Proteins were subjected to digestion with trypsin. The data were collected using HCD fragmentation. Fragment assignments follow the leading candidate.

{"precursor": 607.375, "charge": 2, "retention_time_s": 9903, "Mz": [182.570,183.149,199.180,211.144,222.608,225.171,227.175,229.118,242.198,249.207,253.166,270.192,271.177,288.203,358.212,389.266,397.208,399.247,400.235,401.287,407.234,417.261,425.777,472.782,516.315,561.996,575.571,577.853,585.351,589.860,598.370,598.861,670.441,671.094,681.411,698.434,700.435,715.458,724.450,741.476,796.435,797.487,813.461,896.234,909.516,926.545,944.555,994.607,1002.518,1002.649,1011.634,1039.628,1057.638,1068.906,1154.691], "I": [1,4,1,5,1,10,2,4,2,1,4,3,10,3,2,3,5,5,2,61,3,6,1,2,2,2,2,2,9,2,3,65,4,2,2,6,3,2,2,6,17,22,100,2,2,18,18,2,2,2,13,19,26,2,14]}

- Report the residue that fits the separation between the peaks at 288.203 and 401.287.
  The gap is 113.084, which matches leucine or isoleucine (L/I), residue mass 113.084.

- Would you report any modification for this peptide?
  No modifications to list.

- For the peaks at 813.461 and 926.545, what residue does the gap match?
  That is a gap of 113.084, so it matches leucine or isoleucine (L/I) (residue mass 113.084).

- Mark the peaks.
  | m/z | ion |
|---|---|
| 199.18 | internal-IL-CO |
| 227.18 | internal-IL |
| 229.12 | internal-ID |
| 242.20 | a2 |
| 253.17 | b2-NH3 |
| 270.19 | b2 |
| 271.18 | y2-NH3 |
| 288.20 | y2 |
| 358.21 | internal-IFP |
| 389.27 | a3 |
| 397.21 | internal-PAID |
| 399.25 | y7²⁺ |
| 400.24 | b3-NH3 |
| 401.29 | y3 |
| 407.23 | b7²⁺ |
| 417.26 | b3 |
| 472.78 | y8²⁺ |
| 516.32 | y4 |
| 585.35 | b5 |
| 598.37 | precursor-H2O²⁺ |
| 598.86 | precursor-NH3²⁺ |
| 670.44 | a6 |
| 681.41 | b6-NH3 |
| 698.43 | b6 |
| 700.44 | y6 |
| 796.44 | b7-NH3 |
| 797.49 | y7 |
| 813.46 | b7 |
| 909.52 | b8-NH3 |
| 926.55 | b8 |
| 944.56 | y8 |
| 1011.63 | a9 |
| 1039.63 | b9 |
| 1057.64 | y9 |

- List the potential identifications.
  RIFPAIDILR - 99%

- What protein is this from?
  Transcription termination factor Rho (rho, Q8KFQ8), residues 364 to 373.

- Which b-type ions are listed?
  b2, b3, b5, b6, b7, b8 and b9.

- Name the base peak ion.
  That peak, m/z 813.461, is b7: the first 7 residues (RIFPAID), charge 1+.

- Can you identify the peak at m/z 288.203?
  m/z 288.203 = y2; the last 2 residues (LR), charge 1+.